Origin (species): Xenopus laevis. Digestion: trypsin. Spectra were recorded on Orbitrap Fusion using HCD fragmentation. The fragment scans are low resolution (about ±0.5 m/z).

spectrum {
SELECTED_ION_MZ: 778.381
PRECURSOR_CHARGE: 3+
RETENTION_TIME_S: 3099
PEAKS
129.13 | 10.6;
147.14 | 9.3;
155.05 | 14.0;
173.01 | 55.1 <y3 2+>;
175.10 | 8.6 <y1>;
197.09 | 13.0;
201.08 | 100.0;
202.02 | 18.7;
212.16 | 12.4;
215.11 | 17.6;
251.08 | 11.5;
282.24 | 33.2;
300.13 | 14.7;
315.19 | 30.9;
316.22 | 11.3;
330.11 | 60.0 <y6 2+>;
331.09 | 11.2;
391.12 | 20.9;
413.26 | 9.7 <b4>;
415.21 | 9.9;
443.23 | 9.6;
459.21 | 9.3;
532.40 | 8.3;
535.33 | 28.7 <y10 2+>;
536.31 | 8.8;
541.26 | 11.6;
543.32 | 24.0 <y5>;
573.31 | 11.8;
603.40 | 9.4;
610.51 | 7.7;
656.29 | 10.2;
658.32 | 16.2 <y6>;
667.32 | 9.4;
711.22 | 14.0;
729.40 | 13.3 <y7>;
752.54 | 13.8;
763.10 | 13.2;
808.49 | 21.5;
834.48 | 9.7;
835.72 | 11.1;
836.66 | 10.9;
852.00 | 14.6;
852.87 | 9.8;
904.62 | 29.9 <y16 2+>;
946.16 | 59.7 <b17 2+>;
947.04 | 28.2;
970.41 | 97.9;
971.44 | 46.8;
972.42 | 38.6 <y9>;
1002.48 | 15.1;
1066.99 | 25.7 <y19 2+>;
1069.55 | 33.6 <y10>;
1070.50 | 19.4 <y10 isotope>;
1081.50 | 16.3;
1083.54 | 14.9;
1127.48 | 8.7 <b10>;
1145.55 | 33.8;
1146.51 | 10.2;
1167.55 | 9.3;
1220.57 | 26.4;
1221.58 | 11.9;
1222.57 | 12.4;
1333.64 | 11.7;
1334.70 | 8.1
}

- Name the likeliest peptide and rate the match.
  SNPNIHFSVMHPGWADTPAVR
Confidence in the match: confident

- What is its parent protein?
  Dehydrogenase/reductase (SDR family) member 12 L homeolog (dhrs12.L, Q66J66), residues 218 to 238; number of other genes with the same peptide: 1.